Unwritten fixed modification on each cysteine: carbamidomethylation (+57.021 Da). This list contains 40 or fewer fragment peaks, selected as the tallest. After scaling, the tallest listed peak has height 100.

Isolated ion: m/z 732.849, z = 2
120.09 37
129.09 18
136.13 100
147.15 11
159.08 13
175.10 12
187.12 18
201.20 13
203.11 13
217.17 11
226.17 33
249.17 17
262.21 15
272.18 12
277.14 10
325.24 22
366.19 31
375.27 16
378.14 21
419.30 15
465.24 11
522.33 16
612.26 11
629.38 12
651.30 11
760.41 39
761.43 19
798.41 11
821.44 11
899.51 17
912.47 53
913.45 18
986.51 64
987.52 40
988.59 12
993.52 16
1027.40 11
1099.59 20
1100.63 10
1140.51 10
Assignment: SDYLSTFEFLDK (prob. 99%)
Mods: none
Monoisotopic mass: 1463.6820 Da
Share of listed intensity explained: 52%
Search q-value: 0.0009
Protein's organism: Exaiptasia diaphana
Residues the ladder does not order: S1-D2
Fragment ions: 147.15 (y_1+), 262.21 (y_2+), 375.27 (y_3+), 522.33 (y_4+), 651.30 (y_5+), 798.41 (y_6+), 899.51 (y_7+), 986.51 (y_8+), 1099.59 (y_9+), 203.11 (b_2+), 366.19 (b_3+), 129.09 (y_1-H2O+), 175.10 (a_2+), 120.09 (F immonium), 136.13 (Y immonium), 987.52 (y_8+ M+1), 1100.63 (y_9+ M+1)

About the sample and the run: Taxon: Exaiptasia diaphana. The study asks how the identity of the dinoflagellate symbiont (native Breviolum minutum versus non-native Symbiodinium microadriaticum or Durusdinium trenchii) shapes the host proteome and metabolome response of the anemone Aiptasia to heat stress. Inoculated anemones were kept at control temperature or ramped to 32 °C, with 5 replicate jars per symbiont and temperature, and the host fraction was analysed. Experimental condition: material: host tissue fraction (symbionts removed). enzyme=trypsin. The instrument in this experiment was Orbitrap Fusion Lumos; ions were fragmented by HCD. Fragment tolerance: 0.5 m/z.